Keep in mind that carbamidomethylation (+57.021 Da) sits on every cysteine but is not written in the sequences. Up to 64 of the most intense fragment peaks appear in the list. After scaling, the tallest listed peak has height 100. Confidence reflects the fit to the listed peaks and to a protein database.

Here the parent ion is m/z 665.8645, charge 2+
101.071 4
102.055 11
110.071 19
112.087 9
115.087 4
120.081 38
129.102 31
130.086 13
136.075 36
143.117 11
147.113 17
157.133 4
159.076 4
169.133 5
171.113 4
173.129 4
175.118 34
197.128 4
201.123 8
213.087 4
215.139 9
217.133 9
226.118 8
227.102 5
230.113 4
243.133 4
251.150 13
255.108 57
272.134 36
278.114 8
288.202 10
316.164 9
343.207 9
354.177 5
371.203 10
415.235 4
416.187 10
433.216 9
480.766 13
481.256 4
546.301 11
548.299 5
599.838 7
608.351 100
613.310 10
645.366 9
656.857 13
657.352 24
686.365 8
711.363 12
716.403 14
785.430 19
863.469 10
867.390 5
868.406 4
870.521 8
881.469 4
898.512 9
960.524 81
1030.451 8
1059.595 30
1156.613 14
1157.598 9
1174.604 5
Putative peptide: DRVPFAVIGSNR
Estimated confidence: 99%
Modifications: none
Theoretical neutral mass: 1329.7153 Da
Precursor mass error: -0.7 ppm
Bonds covered: 9 of 11
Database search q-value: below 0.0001
Organism: Mytilus edulis
Assignments:
- y11²⁺, 608.35
- y9, 960.52
- b2-NH3, 255.11
- imm. F, 120.08
- b2, 272.13
- y1, 175.12
- y10, 1059.60
- precursor-NH3²⁺, 657.35
- b7, 785.43
- b11, 1156.61
- y7, 716.40
- y9²⁺, 480.77
- precursor-H2O²⁺, 656.86
- y5, 546.30
- int(AV-CO), 143.12
- b3, 371.20
- y4-NH3, 416.19
- y8, 863.47
- b8, 898.51
- int(PFA), 316.16
- a3, 343.21
- imm. R-NH3, 112.09
- y6, 645.37
- y4, 433.22
- a8, 870.52
- b6, 686.37
- y11-NH3²⁺, 599.84
- b3-NH3, 354.18
- int(VP-CO), 169.13
- int(AV), 171.11
- int(VP), 197.13
- int(VPFA), 415.24

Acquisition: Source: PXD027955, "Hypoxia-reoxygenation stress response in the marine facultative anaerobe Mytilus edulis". The material is from Mytilus edulis. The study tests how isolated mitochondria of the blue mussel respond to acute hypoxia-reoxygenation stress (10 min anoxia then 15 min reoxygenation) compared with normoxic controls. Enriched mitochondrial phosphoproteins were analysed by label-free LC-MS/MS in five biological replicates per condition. Experimental condition: material: digestive gland mitochondria; extract: phosphoprotein enrichment; treatment: normoxic control. Enzyme used for proteolysis: trypsin. Spectrometer: Q Exactive.